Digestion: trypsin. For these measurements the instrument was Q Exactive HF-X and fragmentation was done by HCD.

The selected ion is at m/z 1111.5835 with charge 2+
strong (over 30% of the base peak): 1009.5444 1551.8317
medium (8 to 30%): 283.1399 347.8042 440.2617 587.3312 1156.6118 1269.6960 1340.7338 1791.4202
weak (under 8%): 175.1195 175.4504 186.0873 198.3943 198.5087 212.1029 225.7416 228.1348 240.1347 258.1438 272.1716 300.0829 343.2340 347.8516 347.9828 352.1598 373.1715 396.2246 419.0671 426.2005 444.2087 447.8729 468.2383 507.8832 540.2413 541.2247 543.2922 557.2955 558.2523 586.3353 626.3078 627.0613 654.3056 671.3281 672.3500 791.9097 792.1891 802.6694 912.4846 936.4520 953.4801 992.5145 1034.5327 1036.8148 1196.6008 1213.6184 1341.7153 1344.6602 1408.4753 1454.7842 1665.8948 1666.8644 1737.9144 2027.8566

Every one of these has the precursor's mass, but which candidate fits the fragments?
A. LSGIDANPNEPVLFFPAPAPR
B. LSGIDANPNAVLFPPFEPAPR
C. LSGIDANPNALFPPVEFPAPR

LSGIDANPNALFPPVEFPAPR (C). b and y ions that find a matching peak: 10 for A, 12 for B and 17 for C.

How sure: 0.99
Fragment assignments: 175.1195 y1, 272.1716 y2, 440.2617 y4, 587.3312 y5, 912.4846 y8, 1009.5444 y9, 1156.6118 y10, 1269.6960 y11, 1340.7338 y12, 1454.7842 y13, 1551.8317 y14, 1665.8948 y15, 258.1438 b3, 557.2955 b6, 671.3281 b7, 953.4801 b10, 1213.6184 b12, 992.5145 y9-NH3, 240.1347 b3-H2O, 468.2383 b5-H2O, 654.3056 b7-NH3, 936.4520 b10-NH3, 1196.6008 b12-NH3, 186.0873 AN internal, 212.1029 NP internal, 283.1399 ANP internal, 373.1715 SGID internal, 396.2246 PNAL internal, 543.2922 PNALF internal